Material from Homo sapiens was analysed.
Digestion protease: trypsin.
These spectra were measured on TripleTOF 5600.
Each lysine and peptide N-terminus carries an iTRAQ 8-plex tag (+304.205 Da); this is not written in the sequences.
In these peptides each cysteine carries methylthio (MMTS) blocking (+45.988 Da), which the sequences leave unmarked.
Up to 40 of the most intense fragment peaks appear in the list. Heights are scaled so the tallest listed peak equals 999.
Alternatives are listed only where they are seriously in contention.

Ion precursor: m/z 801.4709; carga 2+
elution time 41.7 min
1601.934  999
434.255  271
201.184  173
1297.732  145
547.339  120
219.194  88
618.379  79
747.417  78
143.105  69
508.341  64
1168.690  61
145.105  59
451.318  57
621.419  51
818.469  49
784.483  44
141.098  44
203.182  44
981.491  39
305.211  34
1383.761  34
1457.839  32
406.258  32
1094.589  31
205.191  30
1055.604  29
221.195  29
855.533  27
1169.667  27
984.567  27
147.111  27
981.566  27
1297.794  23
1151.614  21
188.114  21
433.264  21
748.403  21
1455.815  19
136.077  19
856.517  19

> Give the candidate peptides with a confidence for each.
#1 EIAEAYLGK (0.99)

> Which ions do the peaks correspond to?
451.32,y1
508.34,y2
621.42,y3
784.48,y4
855.53,y5
984.57,y6
1055.60,y7
1168.69,y8
434.26,b1
547.34,b2
618.38,b3
747.42,b4
818.47,b5
1094.59,b7
1151.61,b8
406.26,a1
1601.93,precursor
136.08,Y immonium
305.21,cleaved tag

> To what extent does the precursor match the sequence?
From the calculated m/z, 801.4716, an error of -0.8 ppm follows.

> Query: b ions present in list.
b1, b2, b3, b4, b5, b7 and b8.

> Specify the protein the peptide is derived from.
Heat shock cognate 71 kDa protein (HSPA8, P11142), residues 129 to 137.